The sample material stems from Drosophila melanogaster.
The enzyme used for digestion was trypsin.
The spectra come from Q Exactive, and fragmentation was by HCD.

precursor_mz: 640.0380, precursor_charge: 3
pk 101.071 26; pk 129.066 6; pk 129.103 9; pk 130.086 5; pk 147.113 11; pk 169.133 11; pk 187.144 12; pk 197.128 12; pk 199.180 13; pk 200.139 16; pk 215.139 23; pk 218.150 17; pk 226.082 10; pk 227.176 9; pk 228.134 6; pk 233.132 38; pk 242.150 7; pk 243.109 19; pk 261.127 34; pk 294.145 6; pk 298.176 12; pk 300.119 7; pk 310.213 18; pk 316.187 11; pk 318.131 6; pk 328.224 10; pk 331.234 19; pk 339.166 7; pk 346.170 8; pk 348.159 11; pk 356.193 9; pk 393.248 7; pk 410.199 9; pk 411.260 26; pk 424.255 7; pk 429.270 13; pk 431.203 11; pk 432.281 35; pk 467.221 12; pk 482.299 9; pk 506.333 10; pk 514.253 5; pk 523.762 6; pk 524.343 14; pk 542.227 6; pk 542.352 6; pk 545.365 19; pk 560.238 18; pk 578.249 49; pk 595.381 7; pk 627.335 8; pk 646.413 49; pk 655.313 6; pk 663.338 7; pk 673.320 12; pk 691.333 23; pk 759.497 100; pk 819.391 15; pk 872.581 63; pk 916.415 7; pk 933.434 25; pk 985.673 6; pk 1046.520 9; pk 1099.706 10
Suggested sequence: M(+15.99)LSTEIQNLILTITLAK (almost certain)
Modified residues: oxidation on M1 | Calculated monoisotopic mass: 1917.0857 Da | Precursor error: +3.4 ppm | Matched intensity: 82% | Bonds covered: 14 of 16 | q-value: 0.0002 | Measured neutral mass: 1917.092 Da | Stretches of unproven order: M1-L2, T4-E5
Assignments: 759.497 -> y_7, 872.581 -> y_8, 578.249 -> b_5, 646.413 -> y_6, 233.132 -> a_2, 432.281 -> y_4, 261.127 -> b_2, 101.071 -> Imm-Q, 933.434 -> b_8, 691.333 -> b_6, 215.139 -> LT internal, 545.365 -> y_5, 243.109 -> QN internal, 331.234 -> y_3, 560.238 -> b_5-18, 310.213 -> ILT-18 internal, 218.150 -> y_2, 200.139 -> y_2-18, 819.391 -> b_7, 429.270 -> LTIT internal, 199.180 -> LI-28 internal, 197.128 -> b_2-64, 187.144 -> LT-28 internal, 298.176 -> TIT-18 internal, 673.320 -> b_6-18, 316.187 -> TIT internal, 147.113 -> y_1, 348.159 -> b_3, 328.224 -> ILT internal, 1099.706 -> y_10, 227.176 -> LI internal, 1046.520 -> b_9, 129.103 -> y_1-18, 356.193 -> IQN internal, 627.335 -> b_6-64, 916.415 -> b_8-17, 242.150 -> IQ internal, 300.119 -> STE-18 internal, 663.338 -> a_6, 985.673 -> y_9, 318.131 -> STE internal, 228.134 -> NL internal, 130.086 -> y_1-17, 514.253 -> b_5-64